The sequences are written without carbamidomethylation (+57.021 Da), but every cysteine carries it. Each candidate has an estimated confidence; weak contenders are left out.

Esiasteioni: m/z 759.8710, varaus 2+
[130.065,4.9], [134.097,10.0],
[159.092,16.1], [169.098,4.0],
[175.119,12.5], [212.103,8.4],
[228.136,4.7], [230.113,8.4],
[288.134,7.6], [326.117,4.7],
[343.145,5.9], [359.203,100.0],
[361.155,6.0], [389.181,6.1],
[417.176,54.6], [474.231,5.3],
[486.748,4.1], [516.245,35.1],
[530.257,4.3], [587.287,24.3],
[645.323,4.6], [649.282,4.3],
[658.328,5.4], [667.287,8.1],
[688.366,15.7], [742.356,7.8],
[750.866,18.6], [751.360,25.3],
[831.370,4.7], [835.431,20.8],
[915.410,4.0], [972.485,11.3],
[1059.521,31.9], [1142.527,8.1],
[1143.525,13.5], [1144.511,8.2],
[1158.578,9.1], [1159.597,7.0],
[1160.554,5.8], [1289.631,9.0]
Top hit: QTMVSHFTIDPSR
Confidence in the match: firm
Elemental formula: C65H103N19O21S
Monoisotopic mass: 1517.7297 Da
Mass error: -1.5 ppm
Matched intensity: 63%
Bonds covered: 9 of 12
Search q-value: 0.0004
From protein: Universal stress protein G (uspG, Q8XBT3)
Protein positions: 71-83
Organism: Escherichia coli
Precursor neutral mass: 1517.727 Da
Stretches of unproven order: Q1-T2, T8-I9, P11-S12
Fragment matches: 175.12: y1, 212.10: b2-H2O, 230.11: b2, 343.15: b3-H2O, 359.20: y3, 361.16: b3, 474.23: y4, 486.75: y8++, 530.26: y9++, 645.32: y11++, 667.29: b6-NH3, 688.37: y6, 750.87: p-H2O++, 751.36: p-NH3++, 831.37: b7, 835.43: y7, 915.41: b8-NH3, 972.49: y8, 1059.52: y9, 1142.53: b10-H2O, 1143.53: b10-NH3, 1158.58: y10, 1160.55: b10, 1289.63: y11

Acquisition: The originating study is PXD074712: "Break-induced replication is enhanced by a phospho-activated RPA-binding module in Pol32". Organisms in this study: Escherichia coli and Saccharomyces cerevisiae. The sample: material: recombinant Trx-Pol32 RBM (aa 248-264) fusion protein expressed in E. coli; treatment: in vitro kinase reaction with TAP-tagged Cdc7. The protease used was trypsin. Mass spectrometer: Orbitrap Exploris 480. Fragmentation method: HCD.